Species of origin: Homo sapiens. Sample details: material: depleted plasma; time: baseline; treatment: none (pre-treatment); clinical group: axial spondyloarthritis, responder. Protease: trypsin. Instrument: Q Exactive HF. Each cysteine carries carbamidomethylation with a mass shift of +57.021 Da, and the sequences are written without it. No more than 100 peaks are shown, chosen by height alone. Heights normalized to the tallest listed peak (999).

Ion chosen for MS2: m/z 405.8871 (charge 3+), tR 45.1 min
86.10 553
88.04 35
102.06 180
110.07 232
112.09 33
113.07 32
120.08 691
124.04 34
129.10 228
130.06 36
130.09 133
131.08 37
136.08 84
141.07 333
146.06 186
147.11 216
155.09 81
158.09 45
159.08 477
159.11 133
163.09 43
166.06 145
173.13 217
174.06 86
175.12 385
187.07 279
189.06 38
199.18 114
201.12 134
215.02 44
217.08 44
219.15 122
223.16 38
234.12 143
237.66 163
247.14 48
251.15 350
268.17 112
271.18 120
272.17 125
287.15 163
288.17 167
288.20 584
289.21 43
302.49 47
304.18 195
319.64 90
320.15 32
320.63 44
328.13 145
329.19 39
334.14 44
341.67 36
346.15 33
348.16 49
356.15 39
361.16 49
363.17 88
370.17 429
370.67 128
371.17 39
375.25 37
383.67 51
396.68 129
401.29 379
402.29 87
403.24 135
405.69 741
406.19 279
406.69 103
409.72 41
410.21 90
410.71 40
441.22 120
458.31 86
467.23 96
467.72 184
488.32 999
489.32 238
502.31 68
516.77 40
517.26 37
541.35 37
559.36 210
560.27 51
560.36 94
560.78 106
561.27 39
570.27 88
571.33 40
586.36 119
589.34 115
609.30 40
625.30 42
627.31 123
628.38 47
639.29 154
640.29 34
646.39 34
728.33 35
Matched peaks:
y4: 488.32
y2: 288.20
L/I immonium: 86.10
y1: 175.12
y3: 401.29
b2: 251.15
y4 13C: 489.32
H immonium: 110.07
y5: 559.36
E immonium: 102.06
b5-H2O: 639.29
y2-NH3: 271.18
b3: 441.22
y5 13C: 560.36
b4: 570.27
y3 13C: 402.29
y6-H2O: 628.38
y1-NH3: 158.09
y2 13C: 289.21
a2: 223.16
y5-H2O: 541.35
b6: 728.33
b5-H2O 13C: 640.29
y6: 646.39
R-NH3 immonium: 112.09
Peptide: IHW(+3.99)ESASLLR
Chance of being right: 90%
Modifications: oxidation to kynurenine on W3
Monoisotopic mass: 1214.6408 Da
Error: -1.1 ppm
Matched intensity: 36%
Bond coverage: 8 of 9
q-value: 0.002
Source protein: Complement C3 (C3, P01024)
Taxon: Homo sapiens
Measured neutral mass: 1214.639 Da